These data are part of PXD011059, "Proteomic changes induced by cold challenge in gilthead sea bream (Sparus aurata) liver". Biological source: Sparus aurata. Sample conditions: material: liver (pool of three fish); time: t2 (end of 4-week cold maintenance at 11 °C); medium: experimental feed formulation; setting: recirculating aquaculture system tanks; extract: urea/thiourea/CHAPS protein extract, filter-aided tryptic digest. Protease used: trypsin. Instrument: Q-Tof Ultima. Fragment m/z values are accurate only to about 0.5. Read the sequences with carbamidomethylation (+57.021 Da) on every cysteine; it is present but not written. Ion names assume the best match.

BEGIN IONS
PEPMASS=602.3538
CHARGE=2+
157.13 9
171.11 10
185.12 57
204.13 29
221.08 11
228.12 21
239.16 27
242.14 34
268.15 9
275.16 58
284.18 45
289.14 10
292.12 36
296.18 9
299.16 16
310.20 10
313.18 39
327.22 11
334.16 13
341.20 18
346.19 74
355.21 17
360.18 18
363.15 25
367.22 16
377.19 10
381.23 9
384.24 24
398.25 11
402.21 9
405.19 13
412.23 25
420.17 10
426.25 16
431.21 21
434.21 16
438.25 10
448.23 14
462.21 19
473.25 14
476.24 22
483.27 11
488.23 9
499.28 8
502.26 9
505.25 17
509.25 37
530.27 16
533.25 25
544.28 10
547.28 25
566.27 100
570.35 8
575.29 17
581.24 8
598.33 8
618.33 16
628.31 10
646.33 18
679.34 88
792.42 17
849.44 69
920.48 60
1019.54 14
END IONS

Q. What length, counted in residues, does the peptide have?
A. Residue count: 13.

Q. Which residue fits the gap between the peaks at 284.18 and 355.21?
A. The two peaks differ by 71.03; this matches alanine (A), residue mass 71.04.

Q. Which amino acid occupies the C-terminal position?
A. Lysine, symbol K.

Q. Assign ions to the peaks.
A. a2 at 157.13, b2 at 185.12, y2 at 204.13, y3 at 275.16, b3 at 284.18, a4 at 327.22, y4 at 346.19, b4 at 355.21, a5 at 384.24, b5 at 412.23, y5 at 509.25, y6 at 566.27, y7 at 679.34, y8 at 792.42, y9 at 849.44, y10 at 920.48, y11 at 1019.54

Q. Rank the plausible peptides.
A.
1. LAVAGILGYAAGK: 99%

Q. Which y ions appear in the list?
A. y2, y3, y4, y5, y6, y7, y8, y9, y10 and y11.

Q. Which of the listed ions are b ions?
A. b2, b3, b4 and b5.

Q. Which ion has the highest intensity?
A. Peak m/z 566.27 -> y6: the last 6 residues (GYAAGK), charge 1+.

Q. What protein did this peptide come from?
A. OCIA domain containing 2 (OCIAD2, A0A671YB54), residues 93 to 105.